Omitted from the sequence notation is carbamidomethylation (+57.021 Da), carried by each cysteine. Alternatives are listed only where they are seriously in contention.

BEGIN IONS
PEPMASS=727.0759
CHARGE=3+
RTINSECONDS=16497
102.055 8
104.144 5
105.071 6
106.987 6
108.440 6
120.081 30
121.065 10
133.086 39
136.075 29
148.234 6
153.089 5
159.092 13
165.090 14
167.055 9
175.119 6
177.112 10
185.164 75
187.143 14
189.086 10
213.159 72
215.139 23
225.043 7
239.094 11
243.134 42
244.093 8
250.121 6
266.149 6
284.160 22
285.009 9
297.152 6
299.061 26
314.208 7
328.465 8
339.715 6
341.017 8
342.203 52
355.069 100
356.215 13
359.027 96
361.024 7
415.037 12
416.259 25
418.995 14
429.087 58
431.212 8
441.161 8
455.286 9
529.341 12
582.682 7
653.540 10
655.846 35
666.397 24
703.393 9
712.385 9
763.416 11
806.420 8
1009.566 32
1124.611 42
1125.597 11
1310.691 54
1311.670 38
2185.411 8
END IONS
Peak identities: 175.119 = y1 +R, 416.259 = y4 +AGL, 529.341 = y5 +I, 666.397 = y6 +H, 1009.566 = y9 +TEL, 1124.611 = y10 +D, 1310.691 = y11 +W, 655.846 = y11 2+, 712.385 = y12 2+ +I, 806.420 = y14 2+ +ST, 213.159 = b2 +VL, 342.203 = b3 +E, 455.286 = b4 +L, 703.393 = y12-H2O 2+, 185.164 = a2, 314.208 = a3, 356.215 = int(LEL), 102.055 = E immonium, 159.092 = W immonium
Match: VLELISTIWDTELHIAGLR
Estimated confidence: secure
Mods: none
Molecular formula: C100H163N25O29
Bond coverage: 12 of 18
Protein: Armadillo repeat-containing protein 12 (ARMC12, Q5T9G4)
Taxon: Homo sapiens
Observed mass: 2178.206 Da
Residues the ladder does not order: V1-L2, S6-T7, T11-L13, A16-L18

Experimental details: Organism of origin: Homo sapiens. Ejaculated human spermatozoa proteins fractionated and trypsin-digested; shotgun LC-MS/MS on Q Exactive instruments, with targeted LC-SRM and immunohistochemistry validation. Sample details: material: ejaculated spermatozoa. Peptides were generated by digestion with trypsin. Method used for fragmentation: HCD.